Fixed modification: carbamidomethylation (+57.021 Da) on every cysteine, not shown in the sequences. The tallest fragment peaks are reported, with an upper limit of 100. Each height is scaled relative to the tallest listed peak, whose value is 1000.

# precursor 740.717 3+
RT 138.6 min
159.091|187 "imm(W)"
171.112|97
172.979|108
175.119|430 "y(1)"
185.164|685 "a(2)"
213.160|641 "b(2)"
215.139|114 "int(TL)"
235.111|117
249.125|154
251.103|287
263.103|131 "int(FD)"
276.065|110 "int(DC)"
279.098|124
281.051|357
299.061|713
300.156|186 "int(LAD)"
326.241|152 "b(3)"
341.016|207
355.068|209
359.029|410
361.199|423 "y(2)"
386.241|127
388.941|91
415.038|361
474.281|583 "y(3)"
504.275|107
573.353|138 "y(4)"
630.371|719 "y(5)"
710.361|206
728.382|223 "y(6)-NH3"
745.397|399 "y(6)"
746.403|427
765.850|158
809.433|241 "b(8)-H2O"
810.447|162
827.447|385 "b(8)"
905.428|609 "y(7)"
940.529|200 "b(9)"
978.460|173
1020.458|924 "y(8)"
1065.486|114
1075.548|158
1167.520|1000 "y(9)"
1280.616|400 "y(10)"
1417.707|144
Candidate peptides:
#1 VLLADVDTLLFDCDGVLWR [99%]
Modified residues: only the fixed ones
Chemical formula: C101H158N24O30S
Matched intensity: 64%
Cleavages seen: 13 of 18
Taxon: Cricetulus griseus

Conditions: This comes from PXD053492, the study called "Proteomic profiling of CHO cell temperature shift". Organism of origin: Cricetulus griseus. Proteolysis was carried out with trypsin. MS/MS on Orbitrap Eclipse, fragmentation by HCD.